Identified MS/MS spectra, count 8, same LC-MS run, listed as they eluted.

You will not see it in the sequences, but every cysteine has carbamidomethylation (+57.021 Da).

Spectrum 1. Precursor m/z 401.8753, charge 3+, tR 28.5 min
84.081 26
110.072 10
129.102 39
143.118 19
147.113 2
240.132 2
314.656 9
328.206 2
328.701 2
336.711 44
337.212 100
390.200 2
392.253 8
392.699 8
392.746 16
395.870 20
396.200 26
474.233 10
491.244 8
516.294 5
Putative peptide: QKYGVHSEAGK
Assignment confidence: 99%
Order taken from the database: Q1-K2, G4-V5, S7-G10
Matched peaks:
| m/z | ion |
|---|---|
| 84.08 | imm(K-NH3) |
| 110.07 | imm(H) |
| 129.10 | y1-H2O |
| 147.11 | y1 |
| 240.13 | b2-NH3 |
| 314.66 | y6^2 |
| 392.70 | y8^2 |
| 395.87 | precursor-H2O^3 |
| 396.20 | precursor-NH3^3 |
| 474.23 | y9^2 |
| 491.24 | y5 |

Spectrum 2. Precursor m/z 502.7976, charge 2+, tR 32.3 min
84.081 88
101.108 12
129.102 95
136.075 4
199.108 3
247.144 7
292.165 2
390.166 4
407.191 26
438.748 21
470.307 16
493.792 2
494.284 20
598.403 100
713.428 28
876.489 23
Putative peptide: KYDPVVRK
Assignment confidence: 90%
Order taken from the database: P4-K8
Matched peaks:
| m/z | ion |
|---|---|
| 84.08 | imm(K-NH3) |
| 101.11 | a1 |
| 129.10 | y1-H2O |
| 136.08 | imm(Y) |
| 292.17 | b2 |
| 390.17 | b3-NH3 |
| 407.19 | b3 |
| 438.75 | y7^2 |
| 493.79 | precursor-H2O^2 |
| 494.28 | precursor-NH3^2 |
| 598.40 | y5 |
| 713.43 | y6 |
| 876.49 | y7 |

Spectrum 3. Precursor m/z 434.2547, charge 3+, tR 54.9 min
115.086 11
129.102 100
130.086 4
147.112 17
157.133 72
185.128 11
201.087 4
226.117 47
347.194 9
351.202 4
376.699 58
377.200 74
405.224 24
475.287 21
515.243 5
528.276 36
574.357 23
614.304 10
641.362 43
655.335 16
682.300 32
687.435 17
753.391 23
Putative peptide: DKAEAVLVKAEK
Assignment confidence: 99%
Order taken from the database: D1-A5, A10-E11
Matched peaks:
| m/z | ion |
|---|---|
| 129.10 | y1-H2O |
| 130.09 | y1-NH3 |
| 147.11 | y1 |
| 226.12 | b2-H2O |
| 347.19 | y3 |
| 405.22 | b8-NH3^2 |
| 475.29 | y4 |
| 515.24 | b5 |
| 574.36 | y5 |
| 614.30 | b6 |
| 687.44 | y6 |

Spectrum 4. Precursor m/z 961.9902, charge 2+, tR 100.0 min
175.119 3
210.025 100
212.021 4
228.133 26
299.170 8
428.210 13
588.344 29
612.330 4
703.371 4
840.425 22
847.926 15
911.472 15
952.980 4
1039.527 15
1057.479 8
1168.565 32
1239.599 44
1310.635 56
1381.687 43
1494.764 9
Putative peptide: VQAELAAAEQAHDGTALAR via the M+1 peak
Assignment confidence: 90%
Order taken from the database: V1-Q2, G14-A18
Matched peaks:
| m/z | ion |
|---|---|
| 175.12 | y1 |
| 228.13 | b2 |
| 299.17 | b3 |
| 428.21 | b4 |
| 588.34 | y6 |
| 612.33 | b6 |
| 703.37 | y7 |
| 840.43 | y8 |
| 847.93 | y17^2 |
| 911.47 | y9 |
| 952.98 | precursor-NH3^2 |
| 1039.53 | y10 |
| 1168.57 | y11 |
| 1239.60 | y12 |
| 1310.64 | y13 |
| 1381.69 | y14 |
| 1494.76 | y15 |

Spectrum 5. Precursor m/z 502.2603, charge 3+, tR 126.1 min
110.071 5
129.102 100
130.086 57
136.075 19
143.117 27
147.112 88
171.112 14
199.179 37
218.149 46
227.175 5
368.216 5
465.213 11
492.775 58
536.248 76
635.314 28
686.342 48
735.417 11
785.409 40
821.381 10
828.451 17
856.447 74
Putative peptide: IIGIDATDAVACSAK
Assignment confidence: 99%
Order taken from the database: G3-T7, D8-A9, C12-S13
Matched peaks:
| m/z | ion |
|---|---|
| 129.10 | y1-H2O |
| 130.09 | y1-NH3 |
| 143.12 | internal IG-CO |
| 147.11 | y1 |
| 171.11 | internal IG |
| 199.18 | a2 |
| 218.15 | y2 |
| 227.18 | b2 |
| 465.21 | y4 |
| 536.25 | y5 |
| 635.31 | y6 |
| 821.38 | y8 |

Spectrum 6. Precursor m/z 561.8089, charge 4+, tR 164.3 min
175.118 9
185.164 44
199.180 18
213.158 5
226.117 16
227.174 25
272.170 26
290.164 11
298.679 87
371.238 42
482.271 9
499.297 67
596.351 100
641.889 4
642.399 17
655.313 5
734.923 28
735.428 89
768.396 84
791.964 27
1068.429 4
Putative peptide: LLLKVENVMHAGDDLPQVPR
Assignment confidence: 90%
Order taken from the database: L3-D14
Matched peaks:
| m/z | ion |
|---|---|
| 175.12 | y1 |
| 199.18 | a2 |
| 226.12 | internal PQ |
| 227.17 | b2 |
| 272.17 | y2 |
| 290.16 | y5-NH3^2 |
| 298.68 | y5^2 |
| 371.24 | y3 |
| 482.27 | y4-NH3 |
| 499.30 | y4 |
| 596.35 | y5 |
| 768.40 | b14^2 |

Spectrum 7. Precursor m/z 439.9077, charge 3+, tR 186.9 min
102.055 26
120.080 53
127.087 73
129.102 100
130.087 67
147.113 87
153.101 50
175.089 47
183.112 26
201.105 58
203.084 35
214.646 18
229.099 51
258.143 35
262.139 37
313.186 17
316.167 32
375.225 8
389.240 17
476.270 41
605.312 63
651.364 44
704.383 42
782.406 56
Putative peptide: AMLAQVVETLDK
Assignment confidence: 99%
Order taken from the database: A1-M2, A4-V6
Matched peaks:
| m/z | ion |
|---|---|
| 102.06 | imm(E) |
| 129.10 | y1-H2O |
| 130.09 | y1-NH3 |
| 147.11 | y1 |
| 175.09 | a2 |
| 203.08 | b2 |
| 262.14 | y2 |
| 313.19 | internal LAQ |
| 316.17 | b3 |
| 375.23 | y3 |
| 476.27 | y4 |
| 605.31 | y5 |
| 704.38 | y6 |

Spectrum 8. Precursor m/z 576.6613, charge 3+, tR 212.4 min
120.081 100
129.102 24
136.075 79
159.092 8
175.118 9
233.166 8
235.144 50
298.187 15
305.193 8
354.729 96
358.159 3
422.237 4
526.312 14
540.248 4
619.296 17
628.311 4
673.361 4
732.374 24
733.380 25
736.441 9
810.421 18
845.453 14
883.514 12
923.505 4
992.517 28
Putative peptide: VGVRNPLFLLDEIDK
Assignment confidence: 90%
Order taken from the database: V1-N5, P6-L7, D11-K15
Matched peaks:
| m/z | ion |
|---|---|
| 120.08 | imm(F) |
| 129.10 | a2 |
| 358.16 | internal LDE |
| 526.31 | b5 |
| 619.30 | y5 |
| 732.37 | y6 |
| 736.44 | b7 |
| 845.45 | y7 |
| 883.51 | b8 |
| 992.52 | y8 |

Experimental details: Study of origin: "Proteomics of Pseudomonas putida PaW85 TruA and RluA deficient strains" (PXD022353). The material is from Pseudomonas putida KT2440. The sample: strain: PaW85 (KT2440 isogenic); material: whole cells; genotype: rluA deletion; medium: M9 glucose + casamino acids; time: mid-log phase. The protease used was trypsin. Instrument of acquisition: LTQ Orbitrap XL.